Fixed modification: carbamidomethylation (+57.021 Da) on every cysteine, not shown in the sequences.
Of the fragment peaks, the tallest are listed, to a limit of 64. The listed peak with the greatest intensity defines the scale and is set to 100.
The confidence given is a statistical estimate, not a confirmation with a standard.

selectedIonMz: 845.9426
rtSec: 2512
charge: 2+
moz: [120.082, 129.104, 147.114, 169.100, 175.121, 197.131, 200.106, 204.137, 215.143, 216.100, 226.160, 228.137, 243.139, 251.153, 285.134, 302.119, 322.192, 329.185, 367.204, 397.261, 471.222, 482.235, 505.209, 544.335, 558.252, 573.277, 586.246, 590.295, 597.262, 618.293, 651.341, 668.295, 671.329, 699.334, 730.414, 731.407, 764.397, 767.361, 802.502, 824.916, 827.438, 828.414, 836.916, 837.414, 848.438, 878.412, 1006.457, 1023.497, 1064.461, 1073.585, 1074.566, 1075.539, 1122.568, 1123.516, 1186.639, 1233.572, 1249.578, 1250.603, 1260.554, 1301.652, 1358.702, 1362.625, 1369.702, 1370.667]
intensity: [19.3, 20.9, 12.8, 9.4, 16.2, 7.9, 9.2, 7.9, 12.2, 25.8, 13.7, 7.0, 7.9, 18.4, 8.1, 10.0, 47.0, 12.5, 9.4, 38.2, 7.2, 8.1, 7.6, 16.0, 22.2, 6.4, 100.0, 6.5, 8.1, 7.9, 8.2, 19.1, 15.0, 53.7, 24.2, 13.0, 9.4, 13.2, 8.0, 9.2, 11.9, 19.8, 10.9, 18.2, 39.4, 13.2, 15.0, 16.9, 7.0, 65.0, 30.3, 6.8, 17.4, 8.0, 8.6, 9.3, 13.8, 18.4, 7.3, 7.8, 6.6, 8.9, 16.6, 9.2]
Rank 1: FGQGDLPKPINSDFR (prob. 99%)
Molecular formula: C76H115N21O23; Matched intensity: 26%; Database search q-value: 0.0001; Source protein: E3 SUMO-protein ligase RanBP2 (RANBP2, P49792); Position in protein: 1459-1473; Stretches of unproven order: F1-Q3, P7-K8, P9-D13
Identified fragments:
  120.082 Imm-F
  175.121 y1
  322.192 y2
  505.209 b5
  590.295 a6
  618.293 b6
  651.341 y11²⁺
  836.916 p-H2O²⁺
  837.414 p-NH3²⁺
  848.438 y7
  1073.585 y9
  1186.639 y10
  1358.702 y12
  1369.702 b13
Probably mixed in: ELAQQVQQVADDYGK [z=2] - y1 147.114, y2 204.137, y3 367.204, y5 597.262, y6 668.295, y7 767.361

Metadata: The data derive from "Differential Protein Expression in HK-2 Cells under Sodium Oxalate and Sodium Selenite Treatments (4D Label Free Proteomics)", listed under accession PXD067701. Species of origin: Homo sapiens. Sample conditions: strain: HK-2; material: cells; treatment: sodium oxalate. Enzyme used for proteolysis: trypsin. Acquisition: HCD on Q Exactive.